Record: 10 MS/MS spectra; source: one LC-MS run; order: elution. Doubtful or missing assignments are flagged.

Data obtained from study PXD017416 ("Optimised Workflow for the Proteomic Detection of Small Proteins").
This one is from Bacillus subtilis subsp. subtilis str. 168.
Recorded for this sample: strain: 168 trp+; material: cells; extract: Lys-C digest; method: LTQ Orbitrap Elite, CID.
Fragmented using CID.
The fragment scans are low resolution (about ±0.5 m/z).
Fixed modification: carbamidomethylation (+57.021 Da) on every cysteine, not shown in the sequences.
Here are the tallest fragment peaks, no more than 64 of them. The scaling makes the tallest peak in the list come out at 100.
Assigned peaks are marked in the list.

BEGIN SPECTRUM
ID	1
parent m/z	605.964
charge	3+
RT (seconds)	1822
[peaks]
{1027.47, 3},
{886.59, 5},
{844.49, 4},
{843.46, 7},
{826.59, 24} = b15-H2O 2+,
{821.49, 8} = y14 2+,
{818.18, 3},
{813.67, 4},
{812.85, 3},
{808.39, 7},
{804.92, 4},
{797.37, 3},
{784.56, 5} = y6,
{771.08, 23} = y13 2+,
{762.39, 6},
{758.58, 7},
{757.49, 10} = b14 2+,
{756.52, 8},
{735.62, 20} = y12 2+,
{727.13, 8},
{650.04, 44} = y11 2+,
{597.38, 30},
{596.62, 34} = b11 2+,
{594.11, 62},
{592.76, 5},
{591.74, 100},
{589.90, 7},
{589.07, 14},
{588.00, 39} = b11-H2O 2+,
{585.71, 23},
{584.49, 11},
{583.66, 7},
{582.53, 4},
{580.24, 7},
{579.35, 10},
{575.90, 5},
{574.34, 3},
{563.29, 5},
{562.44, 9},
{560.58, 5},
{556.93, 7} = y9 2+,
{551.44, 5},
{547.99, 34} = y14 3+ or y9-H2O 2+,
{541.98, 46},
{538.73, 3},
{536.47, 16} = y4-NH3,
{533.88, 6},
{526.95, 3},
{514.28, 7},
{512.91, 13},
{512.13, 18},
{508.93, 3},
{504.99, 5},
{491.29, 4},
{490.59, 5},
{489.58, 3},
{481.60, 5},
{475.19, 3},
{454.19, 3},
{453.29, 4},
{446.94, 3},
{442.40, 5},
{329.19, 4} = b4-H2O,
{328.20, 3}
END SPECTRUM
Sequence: SSTAK(carb)DANDVCAHIRK
Match probability: 85%
Other possibilities: none found
Modifications: carbamylation on K5
Share of listed intensity explained: 34%
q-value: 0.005
Protein: Triosephosphate isomerase (tpiA, P27876)
Position in protein: 177-192

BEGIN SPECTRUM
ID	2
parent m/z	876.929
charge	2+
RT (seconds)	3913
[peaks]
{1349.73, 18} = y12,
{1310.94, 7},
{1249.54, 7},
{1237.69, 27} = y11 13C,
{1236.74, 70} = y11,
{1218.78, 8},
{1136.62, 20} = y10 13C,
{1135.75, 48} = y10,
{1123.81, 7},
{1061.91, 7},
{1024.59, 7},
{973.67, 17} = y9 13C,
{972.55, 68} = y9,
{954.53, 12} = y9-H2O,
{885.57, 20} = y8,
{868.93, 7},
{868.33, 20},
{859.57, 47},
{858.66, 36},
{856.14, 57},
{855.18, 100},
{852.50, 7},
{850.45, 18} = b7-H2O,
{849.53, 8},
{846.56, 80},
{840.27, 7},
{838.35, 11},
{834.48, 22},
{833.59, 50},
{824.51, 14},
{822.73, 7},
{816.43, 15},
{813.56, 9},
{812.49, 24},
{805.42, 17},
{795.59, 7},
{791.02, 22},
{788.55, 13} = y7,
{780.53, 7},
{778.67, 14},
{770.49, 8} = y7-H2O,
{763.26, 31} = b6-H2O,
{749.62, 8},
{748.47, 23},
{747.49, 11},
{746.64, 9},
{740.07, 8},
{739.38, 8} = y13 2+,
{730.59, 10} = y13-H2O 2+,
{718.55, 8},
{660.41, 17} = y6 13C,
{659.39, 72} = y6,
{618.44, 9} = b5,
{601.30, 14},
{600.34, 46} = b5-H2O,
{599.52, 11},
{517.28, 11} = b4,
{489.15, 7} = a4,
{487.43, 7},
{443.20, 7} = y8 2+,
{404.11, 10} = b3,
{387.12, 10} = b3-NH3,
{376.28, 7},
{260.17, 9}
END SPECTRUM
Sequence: (carb)-TMQLTYSPEPGETKK
Match probability: 40%
Other possibilities: (carb)-TMQITYSPEPGETKK - 40%
These differ only by I and L, which have the same mass.

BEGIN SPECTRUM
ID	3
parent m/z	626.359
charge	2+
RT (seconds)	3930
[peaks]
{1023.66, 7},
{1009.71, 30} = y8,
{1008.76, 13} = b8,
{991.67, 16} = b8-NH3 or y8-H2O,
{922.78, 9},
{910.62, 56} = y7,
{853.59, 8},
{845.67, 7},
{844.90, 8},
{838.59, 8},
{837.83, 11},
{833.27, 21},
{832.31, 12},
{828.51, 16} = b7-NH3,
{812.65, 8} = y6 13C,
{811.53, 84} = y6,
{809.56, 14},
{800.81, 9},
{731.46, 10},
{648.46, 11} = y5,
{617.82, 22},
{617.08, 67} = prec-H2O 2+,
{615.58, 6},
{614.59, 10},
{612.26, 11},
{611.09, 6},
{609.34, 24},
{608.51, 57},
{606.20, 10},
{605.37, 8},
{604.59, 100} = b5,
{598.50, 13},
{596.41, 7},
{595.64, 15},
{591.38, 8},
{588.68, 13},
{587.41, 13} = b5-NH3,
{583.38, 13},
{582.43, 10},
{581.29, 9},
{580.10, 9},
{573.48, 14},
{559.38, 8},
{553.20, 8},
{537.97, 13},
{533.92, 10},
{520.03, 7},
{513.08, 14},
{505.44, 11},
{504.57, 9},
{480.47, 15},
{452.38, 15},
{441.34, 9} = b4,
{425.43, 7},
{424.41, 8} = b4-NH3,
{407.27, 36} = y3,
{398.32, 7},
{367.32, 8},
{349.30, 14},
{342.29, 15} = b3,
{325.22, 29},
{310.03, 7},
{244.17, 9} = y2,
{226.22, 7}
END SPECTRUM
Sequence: K(carb)AVVYQIYPK
Match probability: 45%
Other possibilities: (carb)-KAVVYQIYPK - 40%
Positional isomers that this scan does not fully resolve.
Protein: Trehalose-6-phosphate hydrolase (treA, P39795)
Position in protein: 11-20

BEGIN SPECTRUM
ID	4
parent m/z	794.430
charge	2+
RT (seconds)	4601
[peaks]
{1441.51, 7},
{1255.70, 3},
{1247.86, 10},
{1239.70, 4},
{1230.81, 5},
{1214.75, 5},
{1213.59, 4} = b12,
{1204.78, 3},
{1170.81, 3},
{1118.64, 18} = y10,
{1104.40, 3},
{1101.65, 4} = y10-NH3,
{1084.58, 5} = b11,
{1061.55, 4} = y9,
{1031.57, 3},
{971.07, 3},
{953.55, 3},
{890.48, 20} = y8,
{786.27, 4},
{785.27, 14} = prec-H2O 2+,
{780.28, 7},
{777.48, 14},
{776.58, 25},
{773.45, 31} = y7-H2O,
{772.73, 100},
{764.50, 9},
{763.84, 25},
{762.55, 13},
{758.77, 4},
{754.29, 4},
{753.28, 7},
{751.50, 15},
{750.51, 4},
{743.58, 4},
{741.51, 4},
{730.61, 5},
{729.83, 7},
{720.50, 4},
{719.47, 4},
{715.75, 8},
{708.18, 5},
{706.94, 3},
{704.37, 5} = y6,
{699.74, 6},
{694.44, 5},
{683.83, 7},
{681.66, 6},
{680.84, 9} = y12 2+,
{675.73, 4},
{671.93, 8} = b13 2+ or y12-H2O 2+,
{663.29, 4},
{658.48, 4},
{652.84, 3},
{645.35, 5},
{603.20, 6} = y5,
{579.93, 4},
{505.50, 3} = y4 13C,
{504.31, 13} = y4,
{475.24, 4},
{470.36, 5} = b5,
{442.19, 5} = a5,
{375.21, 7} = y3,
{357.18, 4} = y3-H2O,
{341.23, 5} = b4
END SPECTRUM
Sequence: AGVIEGK(carb)VSTVEEVK
Match probability: 90%
Other possibilities: none found
Modifications: carbamylation on K7
Share of listed intensity explained: 31%
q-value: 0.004
Protein: Large ribosomal subunit protein uL10 (rplJ, P42923)
Position in protein: 110-124

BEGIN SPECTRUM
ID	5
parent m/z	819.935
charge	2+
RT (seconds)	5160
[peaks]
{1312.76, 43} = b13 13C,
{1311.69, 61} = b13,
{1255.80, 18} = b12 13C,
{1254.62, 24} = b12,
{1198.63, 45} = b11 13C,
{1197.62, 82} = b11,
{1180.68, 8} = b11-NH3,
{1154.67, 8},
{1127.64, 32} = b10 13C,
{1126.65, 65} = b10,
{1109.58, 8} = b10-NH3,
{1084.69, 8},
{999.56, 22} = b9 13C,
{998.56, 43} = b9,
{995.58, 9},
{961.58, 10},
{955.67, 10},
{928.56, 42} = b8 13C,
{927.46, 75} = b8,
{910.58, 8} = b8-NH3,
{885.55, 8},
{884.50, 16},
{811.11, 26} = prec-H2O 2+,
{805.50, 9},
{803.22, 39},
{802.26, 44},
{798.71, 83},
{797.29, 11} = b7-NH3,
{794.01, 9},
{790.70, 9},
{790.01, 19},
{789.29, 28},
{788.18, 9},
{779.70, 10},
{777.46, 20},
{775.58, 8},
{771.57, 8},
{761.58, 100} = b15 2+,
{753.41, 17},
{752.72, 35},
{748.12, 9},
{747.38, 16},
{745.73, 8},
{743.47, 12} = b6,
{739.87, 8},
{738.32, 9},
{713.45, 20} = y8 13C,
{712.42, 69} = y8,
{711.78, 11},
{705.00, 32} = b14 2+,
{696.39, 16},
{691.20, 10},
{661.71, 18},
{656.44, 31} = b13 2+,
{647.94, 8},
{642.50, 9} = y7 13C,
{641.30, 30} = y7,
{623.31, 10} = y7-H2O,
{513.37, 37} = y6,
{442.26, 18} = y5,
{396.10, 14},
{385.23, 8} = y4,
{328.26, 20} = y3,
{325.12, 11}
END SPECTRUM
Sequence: K(carb)FAHTDAIAQAGGPLV
Match probability: 55%
Other possibilities: (carb)-KFAHTDAIAQAGGPLV - 20%
Positional isomers that this scan does not fully resolve.

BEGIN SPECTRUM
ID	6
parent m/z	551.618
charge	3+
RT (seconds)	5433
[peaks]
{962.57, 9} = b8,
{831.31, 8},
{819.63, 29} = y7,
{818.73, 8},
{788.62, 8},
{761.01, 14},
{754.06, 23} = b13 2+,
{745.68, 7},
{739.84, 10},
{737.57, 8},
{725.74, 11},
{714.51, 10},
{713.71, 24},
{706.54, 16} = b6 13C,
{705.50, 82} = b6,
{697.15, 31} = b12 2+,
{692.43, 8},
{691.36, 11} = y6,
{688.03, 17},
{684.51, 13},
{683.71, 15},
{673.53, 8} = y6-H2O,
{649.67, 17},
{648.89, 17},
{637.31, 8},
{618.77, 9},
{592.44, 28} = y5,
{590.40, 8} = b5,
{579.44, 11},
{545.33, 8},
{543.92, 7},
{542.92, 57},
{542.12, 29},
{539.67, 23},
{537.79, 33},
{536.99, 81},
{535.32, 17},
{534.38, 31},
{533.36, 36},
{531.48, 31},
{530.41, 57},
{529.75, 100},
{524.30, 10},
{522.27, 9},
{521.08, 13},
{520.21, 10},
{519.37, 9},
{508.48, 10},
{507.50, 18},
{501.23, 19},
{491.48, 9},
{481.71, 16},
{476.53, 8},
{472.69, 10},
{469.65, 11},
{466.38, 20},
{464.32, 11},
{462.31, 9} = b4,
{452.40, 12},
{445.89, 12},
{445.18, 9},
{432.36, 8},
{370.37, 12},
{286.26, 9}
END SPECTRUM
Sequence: (carb)-HLPAQDEQVFNAIK
Match probability: 85%
Other possibilities: none found
Modifications: carbamylation on the N-terminus
Share of listed intensity explained: 21%
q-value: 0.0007
Protein: Serine hydroxymethyltransferase (glyA, P39148)
Position in protein: 3-16

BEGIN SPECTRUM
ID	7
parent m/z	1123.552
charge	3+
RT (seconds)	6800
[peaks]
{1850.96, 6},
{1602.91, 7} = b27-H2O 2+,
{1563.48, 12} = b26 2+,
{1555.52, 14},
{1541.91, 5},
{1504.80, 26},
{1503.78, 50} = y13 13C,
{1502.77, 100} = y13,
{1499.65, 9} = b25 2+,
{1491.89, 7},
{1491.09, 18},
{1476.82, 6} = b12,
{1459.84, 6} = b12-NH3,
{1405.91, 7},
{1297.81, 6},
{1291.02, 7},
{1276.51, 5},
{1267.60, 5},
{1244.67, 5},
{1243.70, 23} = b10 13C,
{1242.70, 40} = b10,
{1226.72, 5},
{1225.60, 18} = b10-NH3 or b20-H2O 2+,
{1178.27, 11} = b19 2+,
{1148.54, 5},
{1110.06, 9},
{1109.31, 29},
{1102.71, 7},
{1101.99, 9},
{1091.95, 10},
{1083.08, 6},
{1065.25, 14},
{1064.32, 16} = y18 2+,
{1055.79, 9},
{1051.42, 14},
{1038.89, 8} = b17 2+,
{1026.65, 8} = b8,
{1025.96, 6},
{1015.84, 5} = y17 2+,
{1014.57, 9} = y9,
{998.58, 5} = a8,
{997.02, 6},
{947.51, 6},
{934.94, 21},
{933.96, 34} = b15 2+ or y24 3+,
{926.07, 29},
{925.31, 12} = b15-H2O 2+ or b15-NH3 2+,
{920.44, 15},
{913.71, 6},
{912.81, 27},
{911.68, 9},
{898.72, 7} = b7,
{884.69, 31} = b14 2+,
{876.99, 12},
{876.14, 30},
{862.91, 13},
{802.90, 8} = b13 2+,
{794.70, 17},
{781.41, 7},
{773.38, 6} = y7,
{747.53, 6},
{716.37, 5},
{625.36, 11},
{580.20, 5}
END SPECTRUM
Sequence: (carb)-RLQEQSLQSEPHQYVPLYDIQSQADQPK
Match probability: 70%
Other possibilities: none found

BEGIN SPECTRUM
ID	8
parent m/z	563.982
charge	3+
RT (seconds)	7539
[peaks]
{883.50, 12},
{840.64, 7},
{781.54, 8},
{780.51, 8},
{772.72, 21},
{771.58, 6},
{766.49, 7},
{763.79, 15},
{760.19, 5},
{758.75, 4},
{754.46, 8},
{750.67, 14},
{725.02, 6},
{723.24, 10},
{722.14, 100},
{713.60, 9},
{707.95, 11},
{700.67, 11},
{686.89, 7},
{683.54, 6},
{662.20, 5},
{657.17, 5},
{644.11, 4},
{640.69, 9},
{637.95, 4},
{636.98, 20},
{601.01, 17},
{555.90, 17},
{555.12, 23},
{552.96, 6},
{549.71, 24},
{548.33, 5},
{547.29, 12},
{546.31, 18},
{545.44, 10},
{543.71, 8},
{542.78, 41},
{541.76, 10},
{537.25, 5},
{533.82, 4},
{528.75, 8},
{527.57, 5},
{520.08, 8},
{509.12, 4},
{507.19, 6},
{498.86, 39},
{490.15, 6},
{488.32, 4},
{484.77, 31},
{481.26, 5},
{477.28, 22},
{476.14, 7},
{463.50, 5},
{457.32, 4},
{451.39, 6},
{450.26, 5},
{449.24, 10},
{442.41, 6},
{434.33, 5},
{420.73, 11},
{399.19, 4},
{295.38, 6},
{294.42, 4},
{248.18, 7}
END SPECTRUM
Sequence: no confident match

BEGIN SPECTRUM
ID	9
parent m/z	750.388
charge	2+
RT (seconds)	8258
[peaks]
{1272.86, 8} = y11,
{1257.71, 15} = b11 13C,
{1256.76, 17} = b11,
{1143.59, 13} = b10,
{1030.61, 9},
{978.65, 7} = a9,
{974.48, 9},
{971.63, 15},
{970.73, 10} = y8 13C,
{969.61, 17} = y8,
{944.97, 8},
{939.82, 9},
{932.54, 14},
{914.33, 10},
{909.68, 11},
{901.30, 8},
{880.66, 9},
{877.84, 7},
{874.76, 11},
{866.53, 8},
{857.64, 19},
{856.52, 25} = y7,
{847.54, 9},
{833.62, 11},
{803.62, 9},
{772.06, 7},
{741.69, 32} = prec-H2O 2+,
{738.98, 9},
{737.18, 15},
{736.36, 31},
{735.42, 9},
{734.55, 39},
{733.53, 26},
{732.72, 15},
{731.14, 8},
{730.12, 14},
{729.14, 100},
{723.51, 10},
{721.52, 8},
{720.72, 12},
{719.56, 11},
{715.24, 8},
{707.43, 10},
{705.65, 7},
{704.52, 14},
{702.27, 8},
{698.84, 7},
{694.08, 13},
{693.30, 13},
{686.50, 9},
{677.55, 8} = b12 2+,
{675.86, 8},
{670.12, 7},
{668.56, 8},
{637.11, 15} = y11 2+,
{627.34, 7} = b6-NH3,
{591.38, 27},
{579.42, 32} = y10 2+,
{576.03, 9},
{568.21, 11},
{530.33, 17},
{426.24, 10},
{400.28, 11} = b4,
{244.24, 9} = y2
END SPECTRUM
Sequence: (carb)-AIDGMITNFHLPK
Match probability: 85%
Other possibilities: none found
Modifications: carbamylation on the N-terminus
Share of listed intensity explained: 25%
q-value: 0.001
Protein: S-adenosylmethionine:tRNA ribosyltransferase-isomerase (queA, O32054)
Position in protein: 290-302

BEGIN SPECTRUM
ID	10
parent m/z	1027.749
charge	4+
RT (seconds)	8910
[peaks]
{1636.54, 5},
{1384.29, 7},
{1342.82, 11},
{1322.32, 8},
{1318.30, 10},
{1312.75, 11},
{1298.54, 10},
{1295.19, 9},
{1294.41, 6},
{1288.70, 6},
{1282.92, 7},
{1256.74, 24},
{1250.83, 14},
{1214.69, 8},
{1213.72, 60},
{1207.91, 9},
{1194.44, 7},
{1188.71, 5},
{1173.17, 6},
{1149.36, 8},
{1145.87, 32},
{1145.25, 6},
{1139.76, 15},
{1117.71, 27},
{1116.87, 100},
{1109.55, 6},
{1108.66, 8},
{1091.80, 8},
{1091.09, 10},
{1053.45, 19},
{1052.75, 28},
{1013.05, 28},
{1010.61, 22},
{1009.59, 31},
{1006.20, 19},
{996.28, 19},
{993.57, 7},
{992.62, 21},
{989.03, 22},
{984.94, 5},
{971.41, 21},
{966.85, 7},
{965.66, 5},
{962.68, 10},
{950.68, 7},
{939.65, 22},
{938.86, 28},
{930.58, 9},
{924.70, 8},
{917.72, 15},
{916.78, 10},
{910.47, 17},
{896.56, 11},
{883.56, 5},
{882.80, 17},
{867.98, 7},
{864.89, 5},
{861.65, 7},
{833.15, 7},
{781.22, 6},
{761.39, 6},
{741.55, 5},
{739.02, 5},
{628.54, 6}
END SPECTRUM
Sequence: no peptide assigned